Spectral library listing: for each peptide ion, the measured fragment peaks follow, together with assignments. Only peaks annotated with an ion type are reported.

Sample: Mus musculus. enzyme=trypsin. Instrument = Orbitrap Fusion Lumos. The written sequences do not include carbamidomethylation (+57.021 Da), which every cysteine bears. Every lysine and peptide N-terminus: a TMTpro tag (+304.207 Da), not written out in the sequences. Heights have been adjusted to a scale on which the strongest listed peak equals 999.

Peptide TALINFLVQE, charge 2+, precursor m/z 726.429
120.08, 652 <imm. F> / 228.14, 220 <int. IN> / 258.11, 379 <y2-H2O> / 259.09, 237 <y2-NH3> / 276.12, 76 <y2>
406.27, 97 <b1> / 477.30, 282 <b2> / 562.39, 95 <a3> / 590.39, 999 <b3> / 703.47, 550 <b4>
789.51, 64 <a5> / 817.51, 899 <b5> / 936.59, 111 <a6> / 964.58, 247 <b6> / 1077.66, 44 <b7>
Estimated probability: 99%

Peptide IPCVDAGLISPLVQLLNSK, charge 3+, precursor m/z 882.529
157.10, 27 <int. SP-CO> / 183.15, 156 <int. PL-CO> / 185.09, 49 <int. SP> / 201.12, 46 <int. IS> / 211.15, 241 <int. PL>
214.16, 42 <int. QL-CO> / 228.14, 78 <int. VQ> / 242.15, 44 <int. QL> / 244.09, 46 <int. DAG> / 258.09, 41 <int. PC>
298.18, 124 <int. ISP> / 305.22, 109 <intact tag> / 310.21, 88 <int. PLV> / 341.22, 44 <int. LVQ> / 357.16, 30 <int. PCV>
390.31, 146 <a1> / 397.25, 50 <int. SPLV> / 418.30, 999 <b1> / 438.27, 99 <int. PLVQ> / 451.32, 190 <y1>
472.19, 244 <int. PCVD> / 538.35, 252 <y2> / 551.36, 45 <int. PLVQL> / 600.25, 70 <int. PCVDAG> / 634.38, 28 <y3-H2O>
635.37, 93 <y3-NH3> / 652.40, 441 <y3> / 675.38, 206 <b3> / 748.46, 64 <y4-NH3> / 765.48, 311 <y4>
774.45, 116 <b4> / 861.54, 31 <y5-NH3> / 878.57, 145 <y5> / 889.48, 175 <b5> / 960.52, 103 <b6>
989.60, 50 <y6-NH3> / 1006.63, 86 <y6> / 1017.54, 435 <b7> / 1102.63, 49 <a8> / 1105.70, 38 <y7>
1130.63, 240 <b8> / 1243.71, 116 <b9> / 1312.73, 57 <b10-H2O> / 1315.83, 46 <y9> / 1330.73, 53 <b10>
Estimated probability: 99%

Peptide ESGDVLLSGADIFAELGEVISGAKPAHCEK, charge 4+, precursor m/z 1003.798
201.12, 89 <int. LS> / 300.15, 85 <int. ADI> / 305.22, 102 <intact tag> / 331.13, 261 <int. SGAD> / 439.23, 96 <y4^2+>
451.32, 170 <y1> / 580.36, 107 <y2> / 693.35, 456 <b4> / 740.41, 78 <y3> / 792.41, 748 <b5>
803.46, 211 <y9^2+> / 846.98, 285 <y10^2+> / 903.53, 124 <y11^2+> / 905.49, 999 <b6> / 953.06, 129 <y12^2+>
1017.57, 95 <y13^2+> / 1018.58, 426 <b7> / 1045.55, 459 <y6> / 1046.08, 134 <y14^2+> / 1105.61, 97 <b8>
1348.70, 336 <b11>
Estimated probability: 99%

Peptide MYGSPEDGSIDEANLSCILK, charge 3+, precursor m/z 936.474
245.08, 156 <int. ED> / 342.13, 157 <int. PED> / 436.26, 234 <b1> / 451.32, 625 <y1> / 564.41, 567 <y2>
599.32, 190 <b2> / 656.35, 138 <b3> / 677.49, 150 <y3> / 715.38, 127 <a4> / 725.37, 126 <b4-H2O>
743.37, 999 <b4> / 837.52, 138 <y4> / 924.55, 371 <y5> / 969.48, 197 <b6> / 1084.51, 189 <b7>
1210.55, 233 <b9-H2O> / 1228.55, 174 <b9>
Estimated probability: 90%

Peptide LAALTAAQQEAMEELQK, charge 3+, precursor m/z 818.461
101.07, 241 <imm. Q> / 104.05, 67 <imm. M> / 187.15, 88 <int. LT-CO> / 197.13, 68 <int. LT-H2O> / 200.10, 183 <int. AQ>
215.14, 132 <int. LT> / 240.10, 204 <int. QE-H2O> / 257.13, 175 <int. QQ> / 258.11, 236 <int. QE> / 261.09, 134 <int. ME>
305.22, 196 <intact tag> / 311.14, 135 <int. QEA-H2O> / 329.15, 176 <int. QEA> / 368.16, 69 <int. QQE-H2O> / 386.17, 86 <int. QQE>
390.13, 103 <int. MEE> / 390.31, 95 <a1> / 418.30, 300 <b1> / 451.32, 765 <y1> / 489.34, 309 <b2>
560.38, 999 <b3> / 562.35, 246 <y2-NH3> / 579.38, 634 <y2> / 673.46, 704 <b4> / 692.47, 344 <y3>
756.49, 311 <b5-H2O> / 774.51, 559 <b5> / 821.51, 245 <y4> / 827.54, 277 <b6-H2O> / 845.54, 607 <b6>
888.59, 59 <a7> / 916.58, 695 <b7> / 950.55, 216 <y5> / 1044.64, 343 <b8> / 1081.58, 88 <y6>
Estimated probability: 99%

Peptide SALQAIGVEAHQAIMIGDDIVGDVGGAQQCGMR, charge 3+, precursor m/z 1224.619
110.07, 999 <imm. H> / 175.12, 253 <y1> / 266.12, 249 <int. HQ> / 337.16, 380 <int. AHQ> / 392.25, 325 <b1>
463.29, 231 <b2> / 576.37, 341 <b3> / 691.39, 743 <b11^2+> / 704.43, 648 <b4> / 755.42, 973 <b12^2+>
775.47, 914 <b5> / 790.95, 887 <b13^2+> / 888.55, 464 <b6> / 945.57, 561 <b7> / 964.40, 328 <y9>
1044.64, 266 <b8> / 1063.48, 792 <y10> / 1173.68, 318 <b9> / 1235.53, 393 <y12> / 1244.73, 442 <b10>
1334.58, 228 <y13>
Estimated probability: 99%